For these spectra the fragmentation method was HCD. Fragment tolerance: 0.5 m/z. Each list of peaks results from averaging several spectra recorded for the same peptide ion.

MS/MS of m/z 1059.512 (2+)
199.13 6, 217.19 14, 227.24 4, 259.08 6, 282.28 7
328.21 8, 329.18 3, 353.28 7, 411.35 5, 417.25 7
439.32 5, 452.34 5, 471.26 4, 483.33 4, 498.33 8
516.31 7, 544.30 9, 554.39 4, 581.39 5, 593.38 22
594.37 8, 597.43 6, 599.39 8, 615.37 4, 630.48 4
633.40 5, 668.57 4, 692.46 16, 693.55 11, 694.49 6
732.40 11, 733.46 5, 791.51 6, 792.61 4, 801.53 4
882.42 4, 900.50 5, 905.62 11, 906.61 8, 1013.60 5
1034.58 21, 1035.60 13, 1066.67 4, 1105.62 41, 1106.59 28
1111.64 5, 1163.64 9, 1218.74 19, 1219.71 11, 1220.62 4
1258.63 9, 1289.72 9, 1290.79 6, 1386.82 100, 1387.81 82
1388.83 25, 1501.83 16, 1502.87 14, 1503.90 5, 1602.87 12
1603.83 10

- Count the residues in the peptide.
  Length: 19 residues.

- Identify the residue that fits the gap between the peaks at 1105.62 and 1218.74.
  Observed difference: 113.12. Matching residue: leucine or isoleucine (L/I). Residue mass: 113.08.

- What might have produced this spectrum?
  VASEETDPALAENVVTMWR (secure)

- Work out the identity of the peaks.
  593.38 -> y4, 692.46 -> y5, 791.51 -> y6, 905.62 -> y7, 1034.58 -> y8, 1105.62 -> y9, 1218.74 -> y10, 1289.72 -> y11, 1386.82 -> y12, 1501.83 -> y13, 1602.87 -> y14, 516.31 -> b5, 732.40 -> b7, 900.50 -> b9, 1013.60 -> b10, 544.30 -> y9-H2O++, 498.33 -> b5-H2O, 599.39 -> b6-H2O, 882.42 -> b9-H2O, 1066.67 -> b11-H2O, 801.53 -> a8, 594.37 -> y4 isotope, 733.46 -> b7 isotope, 906.61 -> y7 isotope, 1035.60 -> y8 isotope, 1106.59 -> y9 isotope, 1219.71 -> y10 isotope, 1290.79 -> y11 isotope, 1387.81 -> y12 isotope, 1502.87 -> y13 isotope, 1603.83 -> y14 isotope

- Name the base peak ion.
  The identity of the m/z 1386.82 peak is y12: the last 12 residues (PALAENVVTMWR), charge 1+.

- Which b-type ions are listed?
  b5, b7, b9 and b10.

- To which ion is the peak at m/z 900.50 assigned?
  It is b9 at m/z 900.50: the first 9 residues (VASEETDPA), charge 1+.

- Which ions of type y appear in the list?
  y4, y5, y6, y7, y8, y9, y10, y11, y12, y13 and y14.